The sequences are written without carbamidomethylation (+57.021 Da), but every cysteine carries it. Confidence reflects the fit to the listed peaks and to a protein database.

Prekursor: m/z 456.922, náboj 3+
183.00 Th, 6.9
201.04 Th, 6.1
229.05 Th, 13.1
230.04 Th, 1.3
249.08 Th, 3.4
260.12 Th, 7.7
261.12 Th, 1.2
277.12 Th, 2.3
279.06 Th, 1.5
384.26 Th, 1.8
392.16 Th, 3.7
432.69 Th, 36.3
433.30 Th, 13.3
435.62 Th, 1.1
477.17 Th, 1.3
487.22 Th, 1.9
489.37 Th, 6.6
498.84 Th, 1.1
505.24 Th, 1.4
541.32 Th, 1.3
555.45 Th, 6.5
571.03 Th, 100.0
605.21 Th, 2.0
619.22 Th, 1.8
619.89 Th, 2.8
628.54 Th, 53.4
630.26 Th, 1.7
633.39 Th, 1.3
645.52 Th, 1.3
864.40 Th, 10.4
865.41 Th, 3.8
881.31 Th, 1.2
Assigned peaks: a2 at 201.04 | b2 at 229.05 | y2 at 260.12 | b3 at 392.16 | y7^2+ at 432.69 | y8^2+ at 489.37 | b4 at 505.24 | b9^2+ at 555.45 | y9^2+ at 571.03 | y10^2+ at 628.54 | y7 at 864.40 | y7 isotope at 865.41
ID: LDYIPHQLELK - 99%
PTMs: none
Elemental formula: C64H101N15O18
Monoisotopic mass: 1367.7449 Da
Intensity explained: 83%
Precursor neutral mass: 1367.744 Da

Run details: Experimental condition: run type: standard; material: synthetic tryptic peptide pool. Mass spectrometer: Orbitrap Fusion ETD. Fragmentation method: CID. Fragment masses are of low resolution, good to about 0.5 m/z. Sample: chemically synthesised peptides.